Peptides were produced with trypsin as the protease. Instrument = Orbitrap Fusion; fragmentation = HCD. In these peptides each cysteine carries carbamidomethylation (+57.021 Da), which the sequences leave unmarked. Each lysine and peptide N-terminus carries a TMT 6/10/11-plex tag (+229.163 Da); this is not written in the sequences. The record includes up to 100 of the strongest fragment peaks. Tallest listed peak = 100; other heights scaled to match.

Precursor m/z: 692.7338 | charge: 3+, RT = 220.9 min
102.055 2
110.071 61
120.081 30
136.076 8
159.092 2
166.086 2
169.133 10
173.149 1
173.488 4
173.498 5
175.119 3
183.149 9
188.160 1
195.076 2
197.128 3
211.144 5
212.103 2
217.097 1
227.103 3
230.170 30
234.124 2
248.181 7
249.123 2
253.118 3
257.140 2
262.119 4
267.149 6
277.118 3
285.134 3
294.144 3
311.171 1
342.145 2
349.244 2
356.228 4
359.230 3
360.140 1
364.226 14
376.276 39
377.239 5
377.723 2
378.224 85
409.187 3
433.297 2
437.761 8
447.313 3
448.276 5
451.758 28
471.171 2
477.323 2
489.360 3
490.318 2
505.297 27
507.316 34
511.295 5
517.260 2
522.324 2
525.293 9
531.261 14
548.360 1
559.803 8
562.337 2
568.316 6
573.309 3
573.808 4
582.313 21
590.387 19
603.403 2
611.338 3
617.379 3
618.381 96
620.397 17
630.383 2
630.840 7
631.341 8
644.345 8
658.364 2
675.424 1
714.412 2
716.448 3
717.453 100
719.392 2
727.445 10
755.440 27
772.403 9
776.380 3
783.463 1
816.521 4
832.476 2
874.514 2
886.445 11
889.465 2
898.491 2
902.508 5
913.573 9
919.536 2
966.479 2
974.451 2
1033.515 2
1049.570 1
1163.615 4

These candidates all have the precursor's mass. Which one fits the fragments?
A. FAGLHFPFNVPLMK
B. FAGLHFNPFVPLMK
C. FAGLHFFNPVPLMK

C

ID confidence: firm, 99%
Peak identities: y1 376.276, y2 507.316, y3 620.397, y4 717.453, y4^2+ 359.230, y5 816.521, y6 913.573, b1 377.239, b2 448.276, b3 505.297, b4 618.381, b5 755.440, b5^2+ 378.224, b6 902.508, b6^2+ 451.758, b7 1049.570, b7^2+ 525.293, b8 1163.615, b8^2+ 582.313, b9^2+ 630.840, b8-H2O^2+ 573.309, a1 349.244, a4 590.387, a5 727.445, a6 874.514, PV-CO internal 169.133, PL-CO internal 183.149, PV internal 197.128, PL internal 211.144, NP internal 212.103, FN-CO internal 234.124, HF-CO internal 257.140, FN internal 262.119, HF internal 285.134, NPV internal 311.171, FFN internal 409.187, H immonium 110.071, F immonium 120.081, cleaved tag 230.170, b8-H2O^2+ iso1 573.808, b9^2+ iso1 631.341